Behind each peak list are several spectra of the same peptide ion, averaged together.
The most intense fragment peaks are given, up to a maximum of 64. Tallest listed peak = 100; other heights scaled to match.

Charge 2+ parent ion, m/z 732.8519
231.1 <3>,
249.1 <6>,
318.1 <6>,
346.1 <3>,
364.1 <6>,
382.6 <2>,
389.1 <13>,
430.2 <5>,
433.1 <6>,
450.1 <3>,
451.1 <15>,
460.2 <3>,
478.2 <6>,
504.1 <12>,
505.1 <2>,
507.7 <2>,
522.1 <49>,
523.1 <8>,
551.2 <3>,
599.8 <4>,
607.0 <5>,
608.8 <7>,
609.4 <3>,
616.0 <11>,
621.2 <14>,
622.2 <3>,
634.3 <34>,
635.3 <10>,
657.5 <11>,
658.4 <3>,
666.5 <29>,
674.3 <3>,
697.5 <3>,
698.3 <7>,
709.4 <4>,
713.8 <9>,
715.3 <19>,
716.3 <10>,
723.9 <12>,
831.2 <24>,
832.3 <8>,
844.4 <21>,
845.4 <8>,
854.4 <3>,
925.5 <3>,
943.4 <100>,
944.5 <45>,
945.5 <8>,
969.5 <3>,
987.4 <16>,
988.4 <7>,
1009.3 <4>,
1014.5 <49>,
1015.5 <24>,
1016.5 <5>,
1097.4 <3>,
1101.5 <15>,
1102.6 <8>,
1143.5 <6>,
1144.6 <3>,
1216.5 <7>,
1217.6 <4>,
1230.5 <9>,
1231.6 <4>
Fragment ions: 943.4 -> b9, 1014.5 -> b10, 522.1 -> y5, 944.5 -> b9 isotope, 634.3 -> b6, 666.5 -> b13²⁺, 831.2 -> y8, 1015.5 -> b10 isotope, 844.4 -> b8, 987.4 -> y9, 451.1 -> y4, 1101.5 -> b11, 621.2 -> y6, 504.1 -> y5-H2O, 723.9 -> p-H2O²⁺, 616.0 -> y12²⁺, 635.3 -> b6 isotope, 1230.5 -> y12, 845.4 -> b8 isotope, 832.3 -> y8 isotope, 523.1 -> y5 isotope, 1102.6 -> b11 isotope, 1216.5 -> b12, 988.4 -> y9 isotope, 433.1 -> y4-H2O, 249.1 -> y2, 478.2 -> b5, 1143.5 -> y11, 364.1 -> y3, 1231.6 -> y12 isotope, 1217.6 -> b12 isotope, 622.2 -> y6 isotope, 925.5 -> b9-H2O, 450.1 -> a5, 1144.6 -> y11 isotope, 346.1 -> y3-H2O, 460.2 -> b5-H2O
First choice: AYSGVRPLVASDDD (0.99)
Theoretical neutral mass: 1463.6892 Da
Matched intensity: 80%
Backbone bonds with an ion: 10 of 13
Order taken from the database: A1-Y2, G4-V5, P7-L8

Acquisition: Biological source: Escherichia coli. How were the ions fragmented? By CID. Fragment tolerance: 0.5 m/z.